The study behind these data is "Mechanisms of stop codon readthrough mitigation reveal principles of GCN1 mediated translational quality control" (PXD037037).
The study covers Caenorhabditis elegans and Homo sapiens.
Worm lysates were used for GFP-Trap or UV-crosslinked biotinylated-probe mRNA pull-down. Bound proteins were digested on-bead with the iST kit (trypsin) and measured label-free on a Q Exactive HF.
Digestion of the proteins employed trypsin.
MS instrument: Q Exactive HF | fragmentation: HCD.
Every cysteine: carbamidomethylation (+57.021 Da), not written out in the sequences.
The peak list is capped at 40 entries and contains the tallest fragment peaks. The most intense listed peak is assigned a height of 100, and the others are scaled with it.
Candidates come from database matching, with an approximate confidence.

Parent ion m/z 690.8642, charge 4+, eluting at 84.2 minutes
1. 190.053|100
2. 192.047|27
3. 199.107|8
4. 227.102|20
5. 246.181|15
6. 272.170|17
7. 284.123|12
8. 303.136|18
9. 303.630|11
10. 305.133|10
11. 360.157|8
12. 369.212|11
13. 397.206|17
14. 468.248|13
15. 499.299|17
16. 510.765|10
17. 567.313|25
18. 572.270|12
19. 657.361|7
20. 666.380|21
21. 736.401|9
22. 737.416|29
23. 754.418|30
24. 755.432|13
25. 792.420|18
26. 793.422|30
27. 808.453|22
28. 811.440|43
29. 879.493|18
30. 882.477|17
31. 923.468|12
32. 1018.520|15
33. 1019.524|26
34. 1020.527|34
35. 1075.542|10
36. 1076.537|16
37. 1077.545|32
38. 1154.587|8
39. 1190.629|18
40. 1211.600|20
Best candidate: PVEAAVVAAAVPSSGSGVGGGGTAGPGTGGLPR
ID confidence: good
Mods: none; Theoretical neutral mass: 2759.4202 Da; Error: +2.7 ppm; Share of listed intensity explained: 44%; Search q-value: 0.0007; Species: Homo sapiens; Order taken from the database: P1-A4, V11-V18, G20-T23, G27-T28, G29-L31, P32-R33
Peaks accounted for:
272.170: y2+
499.299: y5+
657.361: y7+
754.418: y8+
811.440: y9+
882.477: y10+
1154.587: y14+
1211.600: y15+
397.206: b4+
468.248: b5+
567.313: b6+
666.380: b7+
737.416: b8+
808.453: b9+
879.493: b10+
736.401: y8-H2O+
793.422: y9-H2O+
369.212: a4+